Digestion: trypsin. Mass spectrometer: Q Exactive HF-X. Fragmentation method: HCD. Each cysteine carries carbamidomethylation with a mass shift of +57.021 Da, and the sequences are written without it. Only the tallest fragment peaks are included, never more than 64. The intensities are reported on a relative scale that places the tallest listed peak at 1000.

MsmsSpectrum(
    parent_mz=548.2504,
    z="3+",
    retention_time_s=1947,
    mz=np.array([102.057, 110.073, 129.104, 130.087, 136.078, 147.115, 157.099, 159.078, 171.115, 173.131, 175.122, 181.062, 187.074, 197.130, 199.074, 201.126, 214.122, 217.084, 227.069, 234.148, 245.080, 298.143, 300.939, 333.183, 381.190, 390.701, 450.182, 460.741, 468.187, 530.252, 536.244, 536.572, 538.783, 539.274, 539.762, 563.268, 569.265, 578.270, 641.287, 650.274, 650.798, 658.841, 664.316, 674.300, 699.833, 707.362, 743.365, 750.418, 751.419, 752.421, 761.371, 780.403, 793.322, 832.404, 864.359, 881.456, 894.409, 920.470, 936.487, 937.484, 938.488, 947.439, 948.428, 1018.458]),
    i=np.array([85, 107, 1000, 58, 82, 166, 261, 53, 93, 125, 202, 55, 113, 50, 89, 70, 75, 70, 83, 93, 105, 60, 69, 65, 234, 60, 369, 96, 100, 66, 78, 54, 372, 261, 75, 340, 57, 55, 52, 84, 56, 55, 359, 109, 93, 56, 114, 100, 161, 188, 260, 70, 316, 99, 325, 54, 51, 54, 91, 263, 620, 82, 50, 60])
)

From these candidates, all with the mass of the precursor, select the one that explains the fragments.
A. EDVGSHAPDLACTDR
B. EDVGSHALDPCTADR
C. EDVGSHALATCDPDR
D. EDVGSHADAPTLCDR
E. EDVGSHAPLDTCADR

EDVGSHADAPTLCDR, listed as D. For the b and y ions, the match counts are 6 for A, 6 for B, 6 for C, 11 for D and 6 for E.

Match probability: 0.99
Assigned peaks: 102.057 a1; 110.073 H immonium; 175.122 y1; 217.084 a2; 227.069 b2-H2O; 245.080 b2; 381.190 y6++; 450.182 y3; 563.268 y4; 569.265 y10-H2O++; 578.270 y10++; 641.287 y12-H2O++; 664.316 y5; 699.833 y13++; 743.365 y6-H2O; 761.371 y6; 793.322 b8-H2O; 832.404 y7; 864.359 b9-H2O; 947.439 y8